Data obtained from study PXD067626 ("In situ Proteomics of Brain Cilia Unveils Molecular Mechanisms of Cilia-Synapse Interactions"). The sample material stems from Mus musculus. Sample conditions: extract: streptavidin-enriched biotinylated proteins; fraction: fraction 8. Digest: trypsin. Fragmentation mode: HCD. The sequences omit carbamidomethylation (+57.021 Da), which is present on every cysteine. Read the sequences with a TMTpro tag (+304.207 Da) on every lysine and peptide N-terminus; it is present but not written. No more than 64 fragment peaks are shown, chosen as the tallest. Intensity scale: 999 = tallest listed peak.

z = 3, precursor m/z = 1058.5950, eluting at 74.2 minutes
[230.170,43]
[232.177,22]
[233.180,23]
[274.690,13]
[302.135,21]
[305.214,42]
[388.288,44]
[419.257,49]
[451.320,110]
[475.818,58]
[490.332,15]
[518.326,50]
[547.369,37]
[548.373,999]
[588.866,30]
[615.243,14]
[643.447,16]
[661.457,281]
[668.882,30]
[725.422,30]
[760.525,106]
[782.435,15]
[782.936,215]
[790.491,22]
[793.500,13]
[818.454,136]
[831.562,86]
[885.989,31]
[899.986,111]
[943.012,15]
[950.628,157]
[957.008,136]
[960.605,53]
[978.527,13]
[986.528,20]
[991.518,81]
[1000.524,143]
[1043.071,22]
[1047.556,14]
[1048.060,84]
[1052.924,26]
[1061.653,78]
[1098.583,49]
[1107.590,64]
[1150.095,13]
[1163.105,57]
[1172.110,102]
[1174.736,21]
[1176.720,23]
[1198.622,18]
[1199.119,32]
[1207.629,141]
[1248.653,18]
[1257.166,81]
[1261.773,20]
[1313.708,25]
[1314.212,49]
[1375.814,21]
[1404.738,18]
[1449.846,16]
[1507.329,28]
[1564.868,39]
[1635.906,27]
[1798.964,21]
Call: NVKPECLDAYNSLTEAVLPK
Posterior probability: 99%
Lower-ranked matches: none
Modified residues: only the fixed ones
Chemical formula: C123[13C]21H236N28[15N]6O42S
Calculated monoisotopic mass: 3172.7624 Da
Precursor error: +0.3 ppm
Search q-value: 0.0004
Protein match: Protein NipSnap homolog 1 (Nipsnap1, O55125)
Taxon: Mus musculus
Precursor neutral mass: 3172.763 Da
Peptide ends: one end was not made by the enzyme
Residues the ladder does not order: P4-E5
Ion assignments: y2^2 (274.690), int(TEA) (302.135), whole tag (305.214), b1 (419.257), y1 (451.320), b3^2 (475.818), a2 (490.332), b2 (518.326), y2 (548.373), b5^2 (588.866), int(PECLD) (615.243), y3-18 (643.447), y3 (661.457), b6^2 (668.882), b7^2 (725.422), y4 (760.525), b8^2 (782.936), b9^2 (818.454), y5 (831.562), b10^2 (899.986), b3 (950.628), b11^2 (957.008), y6 (960.605), b12-18^2 (991.518), b12^2 (1000.524), b13-18^2 (1048.060), precursor-17^3 (1052.924), y7 (1061.653), b14-18^2 (1098.583), b14^2 (1107.590), b15-18^2 (1163.105), b15^2 (1172.110), y8 (1174.736), b5 (1176.720), b16-18^2 (1198.622), b16-17^2 (1199.119), b16^2 (1207.629), b17-17^2 (1248.653), b17^2 (1257.166), y9 (1261.773), b18^2 (1313.708), b18^2 isotope (1314.212), y10 (1375.814), b7 (1449.846), b8 (1564.868), b9 (1635.906), b10 (1798.964)